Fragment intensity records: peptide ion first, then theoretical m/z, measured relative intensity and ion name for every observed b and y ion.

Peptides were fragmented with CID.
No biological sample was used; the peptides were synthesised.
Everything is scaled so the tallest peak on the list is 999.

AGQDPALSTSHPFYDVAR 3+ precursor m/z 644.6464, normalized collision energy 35
m/z: 257.124 | I: 20 (b3)
m/z: 345.224 | I: 20 (y3)
m/z: 372.151 | I: 100 (b4)
m/z: 385.695 | I: 10 (y6(2+))
m/z: 434.222 | I: 30 (y7(2+))
m/z: 469.204 | I: 10 (b5)
m/z: 502.751 | I: 20 (y8(2+))
m/z: 533.252 | I: 10 (b11(2+))
m/z: 540.241 | I: 10 (b6)
m/z: 546.267 | I: 20 (y9(2+))
m/z: 596.791 | I: 70 (y10(2+))
m/z: 623.315 | I: 20 (y5)
m/z: 653.325 | I: 10 (b7)
m/z: 696.849 | I: 60 (y12(2+))
m/z: 732.367 | I: 50 (y13(2+))
m/z: 780.894 | I: 999 (y14(2+))
m/z: 838.407 | I: 320 (y15(2+))
m/z: 867.436 | I: 70 (y7)
m/z: 902.437 | I: 50 (y16(2+))
m/z: 930.947 | I: 30 (y17(2+))

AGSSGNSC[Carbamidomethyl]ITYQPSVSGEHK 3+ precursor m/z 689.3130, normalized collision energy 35
m/z: 216.098 | I: 10 (b3)
m/z: 284.172 | I: 20 (y2)
m/z: 303.130 | I: 10 (b4)
m/z: 328.672 | I: 20 (y6(2+))
m/z: 360.151 | I: 10 (b5)
m/z: 372.188 | I: 20 (y7(2+))
m/z: 420.714 | I: 549 (y8(2+))
m/z: 470.236 | I: 50 (y4)
m/z: 474.194 | I: 30 (b6)
m/z: 484.743 | I: 60 (y9(2+))
m/z: 557.268 | I: 140 (y5)
m/z: 561.226 | I: 20 (b7)
m/z: 566.275 | I: 100 (y10(2+))
m/z: 616.799 | I: 290 (y11(2+))
m/z: 656.336 | I: 60 (y6)
m/z: 673.341 | I: 150 (y12(2+))
m/z: 721.257 | I: 20 (b8)
m/z: 743.368 | I: 80 (y7)
m/z: 753.356 | I: 210 (y13(2+))
m/z: 796.872 | I: 330 (y14(2+))
m/z: 834.341 | I: 70 (b9)
m/z: 840.421 | I: 999 (y8)
m/z: 853.894 | I: 330 (y15(2+))
m/z: 882.404 | I: 659 (y16(2+))
m/z: 925.921 | I: 420 (y17(2+))
m/z: 935.389 | I: 140 (b10)
m/z: 960.413 | I: 70 (b19(2+))
m/z: 968.480 | I: 80 (y9)
m/z: 969.437 | I: 240 (y18(2+))
m/z: 1098.452 | I: 40 (b11)
m/z: 1131.543 | I: 20 (y10)
m/z: 1226.511 | I: 90 (b12)
m/z: 1232.591 | I: 10 (y11)

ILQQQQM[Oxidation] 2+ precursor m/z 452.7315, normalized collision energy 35
m/z: 166.053 | I: 535 (y1)
m/z: 227.175 | I: 111 (b2)
m/z: 294.112 | I: 50 (y2)
m/z: 355.234 | I: 232 (b3)
m/z: 422.170 | I: 40 (y3)
m/z: 550.229 | I: 202 (y4)
m/z: 611.351 | I: 10 (b5)
m/z: 739.410 | I: 999 (b6)
m/z: 791.372 | I: 81 (y6)

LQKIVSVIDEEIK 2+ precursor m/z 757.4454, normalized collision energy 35
m/z: 242.150 | I: 120 (b2)
m/z: 260.197 | I: 40 (y2)
m/z: 335.218 | I: 20 (b6(2+))
m/z: 370.245 | I: 90 (b3)
m/z: 389.239 | I: 20 (y3)
m/z: 466.750 | I: 40 (y8(2+))
m/z: 483.329 | I: 400 (b4)
m/z: 498.808 | I: 110 (b9(2+))
m/z: 518.282 | I: 160 (y4)
m/z: 582.397 | I: 250 (b5)
m/z: 627.851 | I: 50 (b11(2+))
m/z: 633.309 | I: 150 (y5)
m/z: 636.874 | I: 729 (y11(2+))
m/z: 669.429 | I: 70 (b6)
m/z: 684.393 | I: 20 (b12(2+))
m/z: 700.903 | I: 90 (y12(2+))
m/z: 746.393 | I: 250 (y6)
m/z: 768.498 | I: 70 (b7)
m/z: 845.461 | I: 150 (y7)
m/z: 881.582 | I: 70 (b8)
m/z: 932.494 | I: 659 (y8)
m/z: 996.609 | I: 130 (b9)
m/z: 1031.562 | I: 999 (y9)
m/z: 1125.651 | I: 30 (b10)
m/z: 1144.646 | I: 569 (y10)
m/z: 1254.694 | I: 90 (b11)
m/z: 1272.741 | I: 260 (y11)
m/z: 1367.778 | I: 60 (b12)

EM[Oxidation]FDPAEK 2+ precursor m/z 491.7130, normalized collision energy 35
m/z: 147.113 | I: 30 (y1)
m/z: 276.155 | I: 50 (y2)
m/z: 277.085 | I: 30 (b2)
m/z: 347.193 | I: 30 (y3)
m/z: 427.192 | I: 10 (y7(2+))
m/z: 444.245 | I: 999 (y4)
m/z: 539.181 | I: 50 (b4)
m/z: 559.272 | I: 270 (y5)
m/z: 706.341 | I: 460 (y6)
m/z: 707.271 | I: 140 (b6)

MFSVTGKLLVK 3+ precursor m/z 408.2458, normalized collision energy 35
m/z: 147.113 | I: 20 (y1)
m/z: 279.116 | I: 90 (b2)
m/z: 359.265 | I: 20 (y3)
m/z: 366.148 | I: 40 (b3)
m/z: 376.194 | I: 20 (b7(2+))
m/z: 379.760 | I: 70 (y7(2+))
m/z: 429.295 | I: 20 (y8(2+))
m/z: 472.811 | I: 619 (y9(2+))
m/z: 538.812 | I: 30 (b10(2+))
m/z: 546.345 | I: 999 (y10(2+))
m/z: 758.513 | I: 20 (y7)

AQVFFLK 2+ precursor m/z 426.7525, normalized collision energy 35
m/z: 147.113 | I: 20 (y1)
m/z: 200.103 | I: 480 (b2)
m/z: 260.197 | I: 20 (y2)
m/z: 299.171 | I: 130 (b3)
m/z: 391.234 | I: 60 (y6(2+))
m/z: 407.265 | I: 50 (y3)
m/z: 554.334 | I: 320 (y4)
m/z: 593.308 | I: 20 (b5)
m/z: 653.402 | I: 999 (y5)
m/z: 706.392 | I: 40 (b6)

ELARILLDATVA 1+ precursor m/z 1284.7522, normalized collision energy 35
m/z: 470.272 | I: 20 (b4)
m/z: 696.440 | I: 10 (b6)
m/z: 809.524 | I: 30 (b7)
m/z: 924.551 | I: 999 (b8)
m/z: 995.588 | I: 30 (b9)
m/z: 1042.625 | I: 10 (y10)
m/z: 1096.636 | I: 30 (b10)
m/z: 1155.710 | I: 100 (y11)
m/z: 1195.704 | I: 100 (b11)

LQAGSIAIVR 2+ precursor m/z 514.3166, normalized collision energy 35
m/z: 175.119 | I: 30 (y1)
m/z: 242.150 | I: 270 (b2)
m/z: 274.187 | I: 60 (y2)
m/z: 313.187 | I: 90 (b3)
m/z: 370.208 | I: 20 (b4)
m/z: 387.271 | I: 40 (y3)
m/z: 393.745 | I: 30 (y8(2+))
m/z: 457.241 | I: 90 (b5)
m/z: 458.309 | I: 270 (y4)
m/z: 570.325 | I: 80 (b6)
m/z: 571.393 | I: 100 (y5)
m/z: 641.362 | I: 20 (b7)
m/z: 658.425 | I: 70 (y6)
m/z: 715.446 | I: 210 (y7)
m/z: 754.446 | I: 20 (b8)
m/z: 786.483 | I: 999 (y8)
m/z: 853.514 | I: 20 (b9)

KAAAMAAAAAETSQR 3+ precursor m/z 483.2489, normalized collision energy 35
m/z: 175.119 | I: 166 (y1)
m/z: 200.139 | I: 22 (b2)
m/z: 237.131 | I: 22 (b5(2+))
m/z: 246.132 | I: 33 (y4(2+))
m/z: 271.176 | I: 67 (b3)
m/z: 272.649 | I: 44 (b6(2+))
m/z: 303.178 | I: 322 (y2)
m/z: 308.168 | I: 189 (b7(2+))
m/z: 310.654 | I: 111 (y5(2+))
m/z: 342.214 | I: 200 (b4)
m/z: 343.686 | I: 433 (b8(2+))
m/z: 346.172 | I: 211 (y6(2+))
m/z: 379.205 | I: 910 (b9(2+))
m/z: 381.691 | I: 189 (y7(2+))
m/z: 390.210 | I: 833 (y3)
m/z: 414.723 | I: 999 (b10(2+))
m/z: 417.209 | I: 133 (y8(2+))
m/z: 452.728 | I: 100 (y9(2+))
m/z: 473.254 | I: 200 (b5)
m/z: 488.246 | I: 33 (y10(2+))
m/z: 491.257 | I: 843 (y4)
m/z: 529.769 | I: 655 (b12(2+))
m/z: 544.291 | I: 122 (b6)
m/z: 553.767 | I: 22 (y11(2+))
m/z: 573.285 | I: 322 (b13(2+))
m/z: 589.285 | I: 33 (y12(2+))
m/z: 615.328 | I: 322 (b7)
m/z: 620.300 | I: 910 (y5)
m/z: 624.804 | I: 22 (y13(2+))
m/z: 637.314 | I: 455 (b14(2+))
m/z: 660.322 | I: 89 (y14(2+))
m/z: 686.365 | I: 621 (b8)
m/z: 691.337 | I: 577 (y6)
m/z: 757.403 | I: 577 (b9)
m/z: 762.374 | I: 166 (y7)
m/z: 828.440 | I: 166 (b10)
m/z: 833.411 | I: 22 (y8)
m/z: 957.482 | I: 33 (b11)

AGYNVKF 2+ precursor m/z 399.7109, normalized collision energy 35
m/z: 129.066 | I: 170 (b2)
m/z: 166.086 | I: 679 (y1)
m/z: 254.150 | I: 20 (y4(2+))
m/z: 292.129 | I: 70 (b3)
m/z: 294.181 | I: 190 (y2)
m/z: 317.171 | I: 220 (b6(2+))
m/z: 335.682 | I: 350 (y5(2+))
m/z: 364.192 | I: 40 (y6(2+))
m/z: 393.250 | I: 999 (y3)
m/z: 406.172 | I: 60 (b4)
m/z: 505.241 | I: 410 (b5)
m/z: 507.293 | I: 320 (y4)
m/z: 633.336 | I: 430 (b6)
m/z: 670.356 | I: 320 (y5)
m/z: 727.377 | I: 120 (y6)

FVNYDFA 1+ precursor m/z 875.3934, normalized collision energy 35
m/z: 361.187 | I: 120 (b3)
m/z: 515.214 | I: 40 (y4)
m/z: 524.250 | I: 140 (b4)
m/z: 629.257 | I: 100 (y5)
m/z: 639.277 | I: 609 (b5)
m/z: 786.346 | I: 999 (b6)

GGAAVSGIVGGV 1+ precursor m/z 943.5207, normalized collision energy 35
m/z: 331.198 | I: 10 (y4)
m/z: 356.193 | I: 10 (b5)
m/z: 500.246 | I: 20 (b7)
m/z: 501.303 | I: 30 (y6)
m/z: 588.335 | I: 100 (y7)
m/z: 613.330 | I: 310 (b8)
m/z: 687.404 | I: 40 (y8)
m/z: 712.399 | I: 480 (b9)
m/z: 758.441 | I: 10 (y9)
m/z: 769.420 | I: 230 (b10)
m/z: 826.442 | I: 999 (b11)